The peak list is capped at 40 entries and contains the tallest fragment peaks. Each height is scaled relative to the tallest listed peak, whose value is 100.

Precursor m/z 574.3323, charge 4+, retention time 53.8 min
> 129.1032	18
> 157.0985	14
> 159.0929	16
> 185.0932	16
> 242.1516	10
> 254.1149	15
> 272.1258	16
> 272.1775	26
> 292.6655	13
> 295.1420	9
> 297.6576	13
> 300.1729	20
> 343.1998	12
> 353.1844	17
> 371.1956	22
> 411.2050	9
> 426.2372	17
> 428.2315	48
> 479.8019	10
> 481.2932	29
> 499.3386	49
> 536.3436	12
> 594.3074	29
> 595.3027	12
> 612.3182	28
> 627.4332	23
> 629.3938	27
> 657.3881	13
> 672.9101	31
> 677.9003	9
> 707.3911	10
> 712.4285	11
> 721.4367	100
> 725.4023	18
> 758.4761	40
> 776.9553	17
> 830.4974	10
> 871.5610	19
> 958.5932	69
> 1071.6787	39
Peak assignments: y13++ 721.44, y8+ 958.59, y4+ 499.34, b3+ 428.23, y6+ 758.48, y9+ 1071.68, y12++ 672.91, y13+++ 481.29, b5-H2O+ 594.31, b5+ 612.32, y11++ 629.39, a2+ 272.18, y5+ 627.43, int(PSSV) 371.20, b2+ 300.17, y7+ 871.56, b6+ 725.40, y1-H2O+ 129.10, y14-NH3++ 776.96, int(LQPS) 426.24, int(PS) 185.09, immonium W 159.09, int(PSS) 272.13, int(PSS-H2O) 254.11, int(PS-CO) 157.10, y9++ 536.34, y13-H2O++ 712.43, b6-H2O+ 707.39, int(LQ) 242.15, y8++ 479.80, b3-NH3+ 411.21
Potential peptides:
* WLQPSLQPSSVISIMKPVRK | high
Mods: none | Chemical formula: C105H176N28O27S | Precursor error: +0.9 ppm | Intensity explained: 88% | Bonds covered: 13 of 19 | Measured neutral mass: 2293.300 Da

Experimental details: The peptides come from proteins digested with trypsin. Mass spectrometer Orbitrap Exploris 480, fragmentation HCD.